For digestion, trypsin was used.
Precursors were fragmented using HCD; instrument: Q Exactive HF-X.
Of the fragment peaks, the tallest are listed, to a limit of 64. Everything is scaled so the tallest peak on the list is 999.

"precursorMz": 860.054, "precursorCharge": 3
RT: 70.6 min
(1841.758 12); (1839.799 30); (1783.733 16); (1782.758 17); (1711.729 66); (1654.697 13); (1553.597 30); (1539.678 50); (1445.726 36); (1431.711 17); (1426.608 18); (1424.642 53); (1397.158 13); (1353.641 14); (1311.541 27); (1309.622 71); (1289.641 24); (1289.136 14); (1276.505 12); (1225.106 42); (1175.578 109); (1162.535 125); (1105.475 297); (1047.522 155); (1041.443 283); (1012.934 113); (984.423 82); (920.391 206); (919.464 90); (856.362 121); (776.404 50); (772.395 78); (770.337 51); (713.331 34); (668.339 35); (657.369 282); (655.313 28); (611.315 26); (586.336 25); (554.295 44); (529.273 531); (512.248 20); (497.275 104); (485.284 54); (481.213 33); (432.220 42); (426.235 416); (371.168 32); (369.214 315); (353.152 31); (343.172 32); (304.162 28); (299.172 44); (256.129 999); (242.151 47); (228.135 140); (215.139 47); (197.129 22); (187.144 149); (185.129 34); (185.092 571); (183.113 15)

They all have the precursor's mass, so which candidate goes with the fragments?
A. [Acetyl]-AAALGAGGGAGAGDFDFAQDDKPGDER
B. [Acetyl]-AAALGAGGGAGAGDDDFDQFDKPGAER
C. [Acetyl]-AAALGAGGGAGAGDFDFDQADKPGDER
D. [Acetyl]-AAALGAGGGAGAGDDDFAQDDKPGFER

The answer is [Acetyl]-AAALGAGGGAGAGDDDFDQFDKPGAER, option B. Ion matches (b and y): 21 for A, 29 for B, 21 for C and 25 for D.

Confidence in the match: 0.99
Fragment ions:
- b3, 256.129
- b2, 185.092
- y5, 529.273
- b5, 426.235
- b4, 369.214
- y23^2, 1105.475
- y21^2, 1041.443
- y6, 657.369
- y17^2, 920.391
- y9, 1047.522
- a3, 228.135
- y15^2, 856.362
- y20^2, 1012.934
- b6, 497.275
- y8, 919.464
- y19^2, 984.423
- y7, 772.395
- y11, 1309.622
- y15, 1711.729
- y12, 1424.642
- y13^2, 770.337
- y13, 1539.678
- internal-ALG, 242.151
- b7, 554.295
- internal-LGAG, 299.172
- y4, 432.220
- b9, 668.339
- internal-AL, 185.129
- y2, 304.162
- y11^2, 655.313
- b8, 611.315
- y5-17, 512.248
- y16, 1782.758
- y14, 1654.697